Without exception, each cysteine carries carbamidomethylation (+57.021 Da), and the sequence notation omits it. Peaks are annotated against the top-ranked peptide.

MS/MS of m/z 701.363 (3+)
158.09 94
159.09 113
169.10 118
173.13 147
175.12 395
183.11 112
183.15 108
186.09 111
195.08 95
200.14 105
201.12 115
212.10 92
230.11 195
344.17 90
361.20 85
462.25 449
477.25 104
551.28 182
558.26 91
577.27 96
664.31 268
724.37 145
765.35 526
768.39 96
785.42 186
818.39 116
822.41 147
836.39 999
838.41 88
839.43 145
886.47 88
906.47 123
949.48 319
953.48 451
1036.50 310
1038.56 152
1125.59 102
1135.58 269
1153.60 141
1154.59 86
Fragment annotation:
| m/z | ion |
|---|---|
| 175.12 | y1 |
| 361.20 | y2 |
| 462.25 | y3 |
| 577.27 | y4 |
| 664.31 | y5 |
| 765.35 | y6 |
| 836.39 | y7 |
| 949.48 | y8 |
| 1036.50 | y9 |
| 724.37 | y13²⁺ |
| 230.11 | b2 |
| 558.26 | b5 |
| 768.39 | b7 |
| 839.43 | b8 |
| 953.48 | b9 |
| 477.25 | b9²⁺ |
| 1153.60 | b11 |
| 158.09 | y1-NH3 |
| 344.17 | y2-NH3 |
| 212.10 | b2-H2O |
| 822.41 | b8-NH3 |
| 1135.58 | b11-H2O |
| 173.13 | internal LS-CO |
| 183.11 | internal LS-H2O |
| 186.09 | internal AN |
| 201.12 | internal LS |
| 159.09 | W immonium |
Proposed sequence: TQDGRPIANLSIATSDTWR 99%
Modifications: none
Calculated monoisotopic mass: 2101.0552 Da
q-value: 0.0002
Neutral mass: 2101.067 Da

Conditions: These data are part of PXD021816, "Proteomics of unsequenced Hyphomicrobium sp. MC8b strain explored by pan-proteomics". Sample origin: Hyphomicrobium sp. MC8b. Sample details: strain: MC8b; material: cells; medium: mineral minimal medium; time: exponential phase; genome: PRJEB40967. Digest: trypsin. Analysis was carried out on Q Exactive HF.